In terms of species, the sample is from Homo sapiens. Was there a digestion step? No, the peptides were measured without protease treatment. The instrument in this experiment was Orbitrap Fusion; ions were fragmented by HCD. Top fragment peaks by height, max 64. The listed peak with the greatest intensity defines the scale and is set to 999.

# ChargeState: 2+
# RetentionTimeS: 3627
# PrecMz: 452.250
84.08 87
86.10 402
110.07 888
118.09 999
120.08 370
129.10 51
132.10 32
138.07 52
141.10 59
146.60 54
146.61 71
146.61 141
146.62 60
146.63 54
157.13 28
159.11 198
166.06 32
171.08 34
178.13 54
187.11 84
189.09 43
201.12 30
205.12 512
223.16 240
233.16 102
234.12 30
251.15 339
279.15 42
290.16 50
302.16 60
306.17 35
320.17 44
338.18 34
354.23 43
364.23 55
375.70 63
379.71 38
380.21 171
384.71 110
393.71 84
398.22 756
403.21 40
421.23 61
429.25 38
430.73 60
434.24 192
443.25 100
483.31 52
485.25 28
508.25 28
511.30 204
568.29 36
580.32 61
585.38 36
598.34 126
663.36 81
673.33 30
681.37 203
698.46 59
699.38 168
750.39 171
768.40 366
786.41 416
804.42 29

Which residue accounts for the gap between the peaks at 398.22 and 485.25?
Between the peaks lies a gap of 87.03, matching serine (S), for which the residue mass is 87.03.

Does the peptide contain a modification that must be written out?
None to report.

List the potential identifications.
HLFSTISV
How sure: 90%
Other contenders: HLFSITSV, probability 5%
The peaks leave doubt about the order of one residue pair.

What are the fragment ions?
86.10 [imm. L/I], 110.07 [imm. H], 118.09 [y1], 120.08 [imm. F], 171.08 [internal ST-H2O], 187.11 [y2-H2O], 189.09 [internal ST], 201.12 [internal IS], 205.12 [y2], 223.16 [a2], 234.12 [b4-H2O++], 251.15 [b2], 380.21 [b3-H2O], 384.71 [b7-H2O++], 393.71 [b7++], 398.22 [b3], 443.25 [parent-H2O++], 485.25 [b4], 568.29 [b5-H2O], 681.37 [b6-H2O], 699.38 [b6], 768.40 [b7-H2O], 786.41 [b7]

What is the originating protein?
Dynein axonemal heavy chain 2 (DNAH2, Q9P225), residues 899 to 906.

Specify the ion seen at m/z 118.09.
Ion: y1. m/z: 118.09. Corresponds to the last residue (V), charge 1+.

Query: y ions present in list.
y1 and y2.

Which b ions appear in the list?
b2, b3, b4, b6 and b7.